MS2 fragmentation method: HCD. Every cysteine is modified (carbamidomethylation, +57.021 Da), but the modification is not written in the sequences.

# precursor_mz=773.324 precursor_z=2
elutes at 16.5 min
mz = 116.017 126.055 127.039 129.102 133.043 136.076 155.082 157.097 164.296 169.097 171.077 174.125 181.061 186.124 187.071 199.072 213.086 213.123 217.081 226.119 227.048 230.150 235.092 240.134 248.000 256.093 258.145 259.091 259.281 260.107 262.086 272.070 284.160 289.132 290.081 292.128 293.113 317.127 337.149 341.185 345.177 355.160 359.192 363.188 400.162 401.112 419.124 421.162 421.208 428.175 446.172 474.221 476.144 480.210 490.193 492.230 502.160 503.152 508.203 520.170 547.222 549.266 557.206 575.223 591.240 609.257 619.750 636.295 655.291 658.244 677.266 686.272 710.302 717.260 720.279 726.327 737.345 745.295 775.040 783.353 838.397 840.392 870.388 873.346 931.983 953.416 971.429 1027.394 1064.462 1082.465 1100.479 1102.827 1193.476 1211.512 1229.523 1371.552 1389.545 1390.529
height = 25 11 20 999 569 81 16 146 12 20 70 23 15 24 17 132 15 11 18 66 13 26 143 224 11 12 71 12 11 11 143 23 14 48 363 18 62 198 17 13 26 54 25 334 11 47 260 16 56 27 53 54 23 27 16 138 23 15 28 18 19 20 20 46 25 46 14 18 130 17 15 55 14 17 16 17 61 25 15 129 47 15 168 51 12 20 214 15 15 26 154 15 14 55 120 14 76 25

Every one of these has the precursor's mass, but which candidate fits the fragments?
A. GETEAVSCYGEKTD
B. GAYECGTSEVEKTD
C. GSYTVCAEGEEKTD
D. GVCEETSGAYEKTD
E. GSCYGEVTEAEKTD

Option D: GVCEETSGAYEKTD.

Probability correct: 99%
Fragment annotation:
y2: 235.092
y3: 363.188
y4: 492.230
y5: 655.291
y6: 726.327
y7: 783.353
y8: 870.388
y9: 971.429
y10: 1100.479
y11: 1229.523
y12: 1389.545
b2: 157.097
b3: 317.127
b4: 446.172
b5: 575.223
y2-H2O: 217.081
y3-H2O: 345.177
y4-H2O: 474.221
y9-H2O: 953.416
y10-H2O: 1082.465
y11-H2O: 1211.512
y12-H2O: 1371.552
y12-H2O++: 686.272
b5-H2O: 557.206
b6-H2O: 658.244
b7-H2O: 745.295
b9-H2O: 873.346
a2: 129.102
a3: 289.132
a5: 547.222
internal KT: 230.150
internal EK-H2O: 240.134
internal EK: 258.145
internal EE: 259.091
internal VC: 260.107
internal CE-CO: 262.086
internal CE-H2O: 272.070
internal CE: 290.081
internal GAY: 292.128
internal YE: 293.113
internal EKT: 359.192
internal CEE-H2O: 401.112
internal CEE: 419.124
internal YEK: 421.208
internal CEET: 520.170
imm. C(cam): 133.043
imm. Y: 136.076